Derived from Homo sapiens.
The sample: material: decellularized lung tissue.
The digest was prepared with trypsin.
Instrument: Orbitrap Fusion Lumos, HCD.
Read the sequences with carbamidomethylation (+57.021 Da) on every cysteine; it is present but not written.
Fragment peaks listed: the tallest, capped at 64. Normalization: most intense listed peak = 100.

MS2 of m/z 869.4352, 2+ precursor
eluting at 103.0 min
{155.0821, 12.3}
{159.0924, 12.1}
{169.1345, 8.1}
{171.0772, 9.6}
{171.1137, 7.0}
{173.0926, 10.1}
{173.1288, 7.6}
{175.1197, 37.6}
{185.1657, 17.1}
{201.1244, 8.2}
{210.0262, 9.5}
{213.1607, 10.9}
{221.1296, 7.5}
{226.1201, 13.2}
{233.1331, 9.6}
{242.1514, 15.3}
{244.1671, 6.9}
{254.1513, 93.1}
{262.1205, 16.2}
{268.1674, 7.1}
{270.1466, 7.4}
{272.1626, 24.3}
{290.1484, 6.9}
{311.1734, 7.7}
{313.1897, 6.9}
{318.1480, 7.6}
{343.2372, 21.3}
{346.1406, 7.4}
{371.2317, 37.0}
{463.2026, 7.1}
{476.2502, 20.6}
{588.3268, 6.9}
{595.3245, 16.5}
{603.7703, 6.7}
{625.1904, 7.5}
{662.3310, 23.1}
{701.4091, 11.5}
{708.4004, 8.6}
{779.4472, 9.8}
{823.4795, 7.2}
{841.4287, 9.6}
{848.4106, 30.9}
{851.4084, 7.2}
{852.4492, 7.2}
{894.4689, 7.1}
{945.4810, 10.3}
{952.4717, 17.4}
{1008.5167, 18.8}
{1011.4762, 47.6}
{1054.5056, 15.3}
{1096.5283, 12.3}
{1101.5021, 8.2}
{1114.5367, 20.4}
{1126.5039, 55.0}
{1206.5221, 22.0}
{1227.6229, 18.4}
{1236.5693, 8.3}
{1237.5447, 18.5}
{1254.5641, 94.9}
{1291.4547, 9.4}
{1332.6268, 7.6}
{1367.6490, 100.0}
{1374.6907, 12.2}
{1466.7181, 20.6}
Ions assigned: 175.1197 (y1); 290.1484 (y2); 476.2502 (y4); 662.3310 (y5); 848.4106 (y6); 1011.4762 (y7); 1126.5039 (y8); 1254.5641 (y9); 1367.6490 (y10); 1466.7181 (y11); 272.1626 (b3); 371.2317 (b4); 1237.5447 (y9-17); 254.1513 (b3-18); 1332.6268 (b11-17); 244.1671 (a3); 343.2372 (a4); 173.1288 (internal-SL-28); 185.1657 (internal-LV-28); 201.1244 (internal-SL); 213.1607 (internal-LV); 242.1514 (internal-IQ); 159.0924 (imm W)
Interpretation: ASLVIQDYWWSVDR
Match confidence: confident
Precursor mass error: +2.1 ppm | Backbone bonds with an ion: 10 of 13 | Organism: Homo sapiens | Precursor neutral mass: 1736.856 Da | Order not fixed by the main ion series: A1-L3, S11-V12